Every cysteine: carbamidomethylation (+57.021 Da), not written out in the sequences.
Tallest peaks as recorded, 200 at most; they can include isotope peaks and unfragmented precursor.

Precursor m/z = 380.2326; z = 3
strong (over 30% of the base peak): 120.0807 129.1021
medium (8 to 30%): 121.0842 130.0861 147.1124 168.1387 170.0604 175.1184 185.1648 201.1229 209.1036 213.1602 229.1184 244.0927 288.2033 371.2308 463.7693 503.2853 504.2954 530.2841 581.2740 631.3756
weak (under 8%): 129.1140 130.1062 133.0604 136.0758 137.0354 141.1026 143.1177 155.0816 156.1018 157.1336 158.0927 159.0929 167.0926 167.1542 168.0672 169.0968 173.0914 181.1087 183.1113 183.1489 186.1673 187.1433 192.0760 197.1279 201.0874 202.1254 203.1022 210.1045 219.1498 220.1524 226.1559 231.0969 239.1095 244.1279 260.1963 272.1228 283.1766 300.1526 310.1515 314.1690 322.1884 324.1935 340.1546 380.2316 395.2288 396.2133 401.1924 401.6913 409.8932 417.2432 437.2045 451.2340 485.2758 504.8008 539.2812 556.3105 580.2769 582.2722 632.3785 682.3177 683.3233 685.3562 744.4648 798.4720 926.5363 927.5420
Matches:
1. IVE(-h2o)AIKDQLK - 0.90
Mods: dehydration on E3
Molecular formula: C52H91N13O15
Calculated monoisotopic mass: 1137.6758 Da
Mass error: +0.2 ppm
Backbone bonds with an ion: 7 of 9
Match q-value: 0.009
Species: Cupriavidus metallidurans
Observed mass: 1137.676 Da
Order taken from the database: I1-V2, D7-Q8
Interpreted peaks:
mz,ion
147.1124,y1
260.1963,y2
503.2853,y4
631.3756,y5
744.4648,y6
926.5363,y8
463.7693,y8++
213.1602,b2
324.1935,b3
395.2288,b4
129.1021,y1-H2O
130.0861,y1-NH3
371.2308,y3-NH3
485.2758,y4-H2O
798.4720,y7-NH3
504.2954,y9-H2O++
185.1648,a2
380.2316,precursor+++
130.1062,y1-H2O 13C
186.1673,a2 13C
504.8008,y9-H2O++ 13C
632.3785,y5 13C
927.5420,y8 13C

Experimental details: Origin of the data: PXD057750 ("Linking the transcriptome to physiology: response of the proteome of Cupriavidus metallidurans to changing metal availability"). Organism: Cupriavidus metallidurans CH34. Recorded for this sample: medium: Tris-buffered mineral salt medium with sodium gluconate. Digestion: trypsin. Acquired on Orbitrap Exploris 480 with HCD.